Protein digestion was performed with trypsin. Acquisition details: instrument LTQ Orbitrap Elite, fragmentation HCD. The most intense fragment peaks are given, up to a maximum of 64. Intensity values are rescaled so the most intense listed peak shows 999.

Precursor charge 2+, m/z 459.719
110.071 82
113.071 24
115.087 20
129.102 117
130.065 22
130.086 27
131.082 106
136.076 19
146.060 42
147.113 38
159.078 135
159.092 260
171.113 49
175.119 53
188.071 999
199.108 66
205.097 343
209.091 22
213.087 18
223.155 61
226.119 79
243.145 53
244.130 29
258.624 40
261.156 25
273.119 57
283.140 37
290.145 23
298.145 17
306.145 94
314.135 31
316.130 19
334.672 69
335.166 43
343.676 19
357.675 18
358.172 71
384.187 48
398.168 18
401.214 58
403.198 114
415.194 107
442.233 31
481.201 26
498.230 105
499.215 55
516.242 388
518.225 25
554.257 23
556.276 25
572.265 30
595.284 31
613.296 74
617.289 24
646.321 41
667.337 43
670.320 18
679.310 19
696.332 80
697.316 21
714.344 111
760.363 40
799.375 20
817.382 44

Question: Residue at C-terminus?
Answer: Tryptophan (W)

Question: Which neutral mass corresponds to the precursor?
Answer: 917.423 Da, where the mass equals 2 times (m/z − 1.00728).

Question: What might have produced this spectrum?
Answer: TGNKDPTW
How sure: confident

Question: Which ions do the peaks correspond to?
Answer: y1 (205.10); y2 (306.15); y3 (403.20); y4 (518.23); y5 (646.32); y6 (760.36); y7 (817.38); b2 (159.08); b3 (273.12); b4 (401.21); b5 (516.24); b5(2+) (258.62); b6 (613.30); b7 (714.34); b7(2+) (357.68); y7-H2O (799.38); b4-NH3 (384.19); b5-H2O (498.23); b5-NH3 (499.22); b6-H2O (595.28); b6-H2O(2+) (298.15); b7-H2O (696.33); b7-NH3 (697.32); a2 (131.08); int. PT-CO (171.11); int. PT (199.11); int. DP (213.09); int. NK (243.15); int. KD (244.13); int. DPT (314.14); int. NKD (358.17); int. GNKD (415.19); int. KDPT (442.23); imm(W) (159.09)

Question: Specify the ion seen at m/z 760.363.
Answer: mz=760.363; ion=y6; description=the last 6 residues (NKDPTW), charge 1+

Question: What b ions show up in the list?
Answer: b2, b3, b4, b5, b6 and b7.

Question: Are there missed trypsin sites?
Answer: Cleavage did not occur after K4; the total is 1.

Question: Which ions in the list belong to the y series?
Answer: y1, y2, y3, y4, y5, y6 and y7.